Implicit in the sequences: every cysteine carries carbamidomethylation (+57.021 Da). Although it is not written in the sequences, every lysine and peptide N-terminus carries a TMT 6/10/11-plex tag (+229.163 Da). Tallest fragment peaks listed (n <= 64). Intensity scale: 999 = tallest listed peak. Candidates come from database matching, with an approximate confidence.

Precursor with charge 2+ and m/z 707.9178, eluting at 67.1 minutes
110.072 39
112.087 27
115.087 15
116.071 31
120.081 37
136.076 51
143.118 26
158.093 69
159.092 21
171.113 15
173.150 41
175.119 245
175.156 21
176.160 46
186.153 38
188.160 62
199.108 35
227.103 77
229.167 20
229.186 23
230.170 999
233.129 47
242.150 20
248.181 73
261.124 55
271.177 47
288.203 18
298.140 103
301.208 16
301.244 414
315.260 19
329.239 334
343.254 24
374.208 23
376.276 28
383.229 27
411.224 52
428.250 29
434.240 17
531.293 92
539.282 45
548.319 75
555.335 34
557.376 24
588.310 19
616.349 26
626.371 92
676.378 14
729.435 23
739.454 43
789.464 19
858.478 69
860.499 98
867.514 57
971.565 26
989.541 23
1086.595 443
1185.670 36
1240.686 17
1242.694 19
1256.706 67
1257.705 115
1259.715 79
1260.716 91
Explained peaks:
R-NH3 immonium 112.087
Y immonium 136.076
y1-NH3+ 158.093
y1+ 175.119
int PE-CO 199.108
int PE 227.103
intact tag 230.170
int PY-CO 233.129
int LQ 242.150
int PY 261.124
y2-NH3+ 271.177
y2+ 288.203
int PEA 298.140
a1+ 301.244
b1+ 329.239
int PYL 374.208
int PEAL 411.224
y3-NH3+ 434.240
y4-NH3+ 531.293
int PEALQ 539.282
y4+ 548.319
b3+ 555.335
b4+ 626.371
y5+ 676.378
b5+ 739.454
y6+ 789.464
y7+ 860.499
b6+ 867.514
y8+ 989.541
y9+ 1086.595
Top hit: VPEALQPYLR
Probability correct: 99%
Mods: only the fixed ones
Formula: C63[13C]4H108N15[15N]O17
Theoretical neutral mass: 1413.8183 Da
Explained intensity: 74%
Bond coverage: 8 of 9
Observed mass: 1413.821 Da
Order not fixed by the main ion series: P7-Y8

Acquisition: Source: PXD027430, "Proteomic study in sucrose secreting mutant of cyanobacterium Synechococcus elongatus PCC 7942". This one is from Synechococcus elongatus PCC 7942 = FACHB-805. Sample details: strain: PCC 7942. The proteins had been digested by trypsin. Instrument for these spectra: Q Exactive HF.